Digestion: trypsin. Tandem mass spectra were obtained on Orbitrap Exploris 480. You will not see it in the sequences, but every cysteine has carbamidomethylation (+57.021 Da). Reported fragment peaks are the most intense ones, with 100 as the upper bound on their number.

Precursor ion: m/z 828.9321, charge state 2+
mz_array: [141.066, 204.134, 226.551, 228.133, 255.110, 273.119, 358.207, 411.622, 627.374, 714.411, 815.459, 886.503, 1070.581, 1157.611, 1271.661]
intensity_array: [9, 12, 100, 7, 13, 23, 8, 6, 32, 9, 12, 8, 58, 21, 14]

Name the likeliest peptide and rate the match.
- GTNLNSPSATSPGGVLGK - 99%

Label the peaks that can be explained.
1070.581: y12 | 627.374: y7 | 273.119: b3 | 1157.611: y13 | 1271.661: y14 | 255.110: b3-H2O | 815.459: y9 | 204.134: y2 | 714.411: y8 | 141.066: b2-H2O | 886.503: y10 | 228.133: int NL

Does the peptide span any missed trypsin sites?
It has none.

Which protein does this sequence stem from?
PUM-HD domain-containing protein (FOMPIDRAFT_1023922, S8FPC6, Fomitopsis schrenkii), residues 529 to 546.

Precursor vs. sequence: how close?
The mass error is +1.1 ppm, as the calculated m/z is 828.9312.

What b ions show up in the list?
b3.